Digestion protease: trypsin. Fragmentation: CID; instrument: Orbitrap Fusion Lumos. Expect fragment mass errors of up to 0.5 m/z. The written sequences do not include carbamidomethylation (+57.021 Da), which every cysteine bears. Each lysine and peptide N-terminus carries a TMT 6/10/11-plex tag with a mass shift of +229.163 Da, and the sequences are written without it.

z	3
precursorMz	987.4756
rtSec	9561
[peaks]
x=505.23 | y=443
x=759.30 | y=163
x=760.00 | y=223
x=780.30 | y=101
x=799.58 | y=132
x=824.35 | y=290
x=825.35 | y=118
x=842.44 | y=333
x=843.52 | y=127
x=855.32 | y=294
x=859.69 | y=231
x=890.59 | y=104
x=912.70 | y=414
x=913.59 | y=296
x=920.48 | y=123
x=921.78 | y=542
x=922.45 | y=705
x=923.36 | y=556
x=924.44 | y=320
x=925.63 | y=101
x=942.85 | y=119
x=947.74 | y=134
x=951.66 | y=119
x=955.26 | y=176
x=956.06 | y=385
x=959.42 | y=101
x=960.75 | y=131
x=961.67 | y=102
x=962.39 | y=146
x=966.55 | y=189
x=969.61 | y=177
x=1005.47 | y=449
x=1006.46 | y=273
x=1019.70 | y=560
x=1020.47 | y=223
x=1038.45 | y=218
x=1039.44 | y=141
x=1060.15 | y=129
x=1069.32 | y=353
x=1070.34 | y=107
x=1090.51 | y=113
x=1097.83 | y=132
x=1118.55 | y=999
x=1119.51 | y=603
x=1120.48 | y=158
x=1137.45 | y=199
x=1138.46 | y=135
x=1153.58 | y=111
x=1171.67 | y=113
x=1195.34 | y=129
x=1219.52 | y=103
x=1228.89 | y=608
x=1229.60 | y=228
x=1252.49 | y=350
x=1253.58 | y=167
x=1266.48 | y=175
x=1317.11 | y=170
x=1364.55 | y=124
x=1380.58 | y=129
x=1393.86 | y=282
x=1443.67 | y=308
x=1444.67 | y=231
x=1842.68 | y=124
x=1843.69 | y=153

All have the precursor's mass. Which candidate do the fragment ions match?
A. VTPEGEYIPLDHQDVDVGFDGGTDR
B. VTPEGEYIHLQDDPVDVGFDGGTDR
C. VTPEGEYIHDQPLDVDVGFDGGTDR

The answer is A, VTPEGEYIPLDHQDVDVGFDGGTDR.

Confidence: 99%
Ions assigned:
ion	m/z
b8+	1118.55
b20++	1228.89
b8+ 13C	1119.51
b16++	1019.70
y9+	923.36
y17++	921.78
b7+	1005.47
y5+	505.23
b14++	912.70
b17++	1069.32
y12+	1252.49
b6+	842.44
y9+ 13C	924.44
b11+	1443.67
b13++	855.32
y8+	824.35
b24++	1393.86
b7+ 13C	1006.46
b11+ 13C	1444.67
y10+	1038.45
y11+	1137.45
y18-H2O++	969.61
y23++	1266.48
y12+ 13C	1253.58
y14++	759.30
y17+ 13C	1843.69
b15++	962.39
y10+ 13C	1039.44
y11+ 13C	1138.46
b18++	1097.83
y19++ or b17-H2O++	1060.15
y13+	1380.58
b6+ 13C	843.52
y17+	1842.68
y8+ 13C	825.35
a8+	1090.51
b20-H2O++	1219.52